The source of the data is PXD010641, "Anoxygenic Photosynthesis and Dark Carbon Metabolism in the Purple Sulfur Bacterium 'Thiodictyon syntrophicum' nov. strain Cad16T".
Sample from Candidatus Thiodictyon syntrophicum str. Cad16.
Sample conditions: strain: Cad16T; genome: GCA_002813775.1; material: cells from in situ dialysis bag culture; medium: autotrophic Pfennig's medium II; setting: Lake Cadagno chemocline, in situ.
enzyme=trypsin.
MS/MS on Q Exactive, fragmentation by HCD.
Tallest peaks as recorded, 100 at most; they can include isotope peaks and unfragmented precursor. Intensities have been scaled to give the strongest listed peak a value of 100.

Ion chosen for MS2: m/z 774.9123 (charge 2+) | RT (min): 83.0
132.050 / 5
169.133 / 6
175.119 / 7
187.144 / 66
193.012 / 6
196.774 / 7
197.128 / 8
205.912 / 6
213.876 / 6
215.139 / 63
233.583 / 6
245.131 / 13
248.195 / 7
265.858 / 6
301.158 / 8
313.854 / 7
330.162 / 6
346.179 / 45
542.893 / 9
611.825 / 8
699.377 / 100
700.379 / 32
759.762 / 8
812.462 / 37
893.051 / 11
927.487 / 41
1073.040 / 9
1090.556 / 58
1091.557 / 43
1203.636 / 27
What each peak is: 175.119 y1 +R; 699.377 y7; 812.462 y8 +L; 927.487 y9 +D; 1090.556 y10 +Y; 1203.636 y11 +L; 215.139 b2 +TL; 346.179 b3 +M; 197.128 b2-18; 187.144 a2; 245.131 internal LM; 700.379 y7 13C; 1091.557 y10 13C
Putative peptide: TLMLYDLPGVAAER
Confidence: near certain
Elemental formula: C69H113N17O21S | Precursor error: +5.3 ppm | Bond coverage: 7 of 13 | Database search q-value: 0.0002 | Protein: Probable cytosol aminopeptidase (pepA, A0A2K8U783) | Protein positions: 59-72 | Taxon: Candidatus Thiodictyon | Neutral mass: 1547.810 Da | Order taken from the database: T1-L2, P8-E13